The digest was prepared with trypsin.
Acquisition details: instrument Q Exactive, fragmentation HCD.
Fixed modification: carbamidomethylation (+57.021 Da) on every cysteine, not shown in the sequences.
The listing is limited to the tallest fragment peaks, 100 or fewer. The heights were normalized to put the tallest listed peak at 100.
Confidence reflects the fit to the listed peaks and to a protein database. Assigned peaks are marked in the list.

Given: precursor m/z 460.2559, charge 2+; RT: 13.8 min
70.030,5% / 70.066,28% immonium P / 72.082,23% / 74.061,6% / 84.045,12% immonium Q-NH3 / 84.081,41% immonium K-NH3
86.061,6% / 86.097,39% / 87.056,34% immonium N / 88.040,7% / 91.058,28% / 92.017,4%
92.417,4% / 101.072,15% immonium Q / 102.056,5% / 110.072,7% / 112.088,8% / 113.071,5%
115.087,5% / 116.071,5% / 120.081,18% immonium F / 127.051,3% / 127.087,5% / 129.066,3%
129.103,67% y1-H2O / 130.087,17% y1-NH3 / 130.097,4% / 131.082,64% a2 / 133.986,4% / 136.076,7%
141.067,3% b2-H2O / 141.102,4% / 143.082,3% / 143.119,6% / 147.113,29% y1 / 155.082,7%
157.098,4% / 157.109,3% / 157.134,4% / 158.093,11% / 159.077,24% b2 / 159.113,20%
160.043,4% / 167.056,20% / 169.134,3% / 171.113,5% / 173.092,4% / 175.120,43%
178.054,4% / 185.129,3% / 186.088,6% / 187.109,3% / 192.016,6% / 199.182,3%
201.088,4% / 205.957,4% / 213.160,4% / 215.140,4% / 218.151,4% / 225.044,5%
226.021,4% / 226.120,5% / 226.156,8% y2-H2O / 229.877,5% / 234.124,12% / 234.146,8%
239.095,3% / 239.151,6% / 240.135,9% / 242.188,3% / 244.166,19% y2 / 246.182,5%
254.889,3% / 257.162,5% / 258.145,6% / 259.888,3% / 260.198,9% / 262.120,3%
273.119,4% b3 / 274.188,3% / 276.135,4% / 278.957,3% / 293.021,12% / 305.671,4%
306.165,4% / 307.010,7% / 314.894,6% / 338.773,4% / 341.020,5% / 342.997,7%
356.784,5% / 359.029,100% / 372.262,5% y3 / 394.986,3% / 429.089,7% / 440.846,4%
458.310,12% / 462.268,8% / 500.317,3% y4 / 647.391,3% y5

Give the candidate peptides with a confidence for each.
SANFQKPK (prob. 99%)

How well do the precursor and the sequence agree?
Computed m/z 460.2534, giving +5.4 ppm error.

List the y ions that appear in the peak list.
y1, y2, y3, y4 and y5.